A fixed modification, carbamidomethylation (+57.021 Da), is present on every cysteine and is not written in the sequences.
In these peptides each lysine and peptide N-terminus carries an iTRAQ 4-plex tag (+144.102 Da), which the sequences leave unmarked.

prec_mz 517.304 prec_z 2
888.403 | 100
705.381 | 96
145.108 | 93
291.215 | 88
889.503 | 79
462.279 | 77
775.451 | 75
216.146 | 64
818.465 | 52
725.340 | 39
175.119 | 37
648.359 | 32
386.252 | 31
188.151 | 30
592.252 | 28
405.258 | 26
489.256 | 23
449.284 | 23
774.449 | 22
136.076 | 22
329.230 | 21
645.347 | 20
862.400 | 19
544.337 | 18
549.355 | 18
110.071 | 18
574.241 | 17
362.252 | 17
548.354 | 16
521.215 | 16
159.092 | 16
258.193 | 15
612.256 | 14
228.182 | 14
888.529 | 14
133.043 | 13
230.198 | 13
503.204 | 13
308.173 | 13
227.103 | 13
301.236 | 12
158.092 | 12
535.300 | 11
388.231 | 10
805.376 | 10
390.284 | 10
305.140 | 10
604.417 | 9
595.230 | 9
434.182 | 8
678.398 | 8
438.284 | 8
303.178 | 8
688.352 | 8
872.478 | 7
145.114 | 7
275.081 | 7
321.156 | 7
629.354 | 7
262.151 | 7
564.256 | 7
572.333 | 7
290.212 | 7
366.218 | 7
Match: AIGWGNK, probability 99%
Modifications: only the fixed ones; Formula: C42[13C]6H76N12[15N]2O11; Calculated mass: 1032.5960 Da; Matched intensity: 44%; Cleavages seen: 6 of 6; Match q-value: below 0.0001; Source protein: Metaxin-2 (Mtx2, O88441); Position in protein: 171-177; Taxon: Mus musculus; Order taken from the database: none
Matched peaks: 145.108 cleaved tag, 159.092 Imm-W, 188.151 a1+, 216.146 b1+, 291.215 y1+, 301.236 a2+, 329.230 b2+, 386.252 b3+, 388.231 y2-NH3+, 405.258 y2+, 462.279 y3+, 544.337 a4+, 572.333 b4+, 629.354 b5+, 648.359 y4+, 688.352 y5-NH3+, 705.381 y5+, 818.465 y6+

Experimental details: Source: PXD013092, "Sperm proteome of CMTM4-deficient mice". Source species: Mus musculus. Sample conditions: material: sperm; itraq mix: Cmtm4 knockout and wild type. Proteolysis: trypsin. Measured on Q Exactive.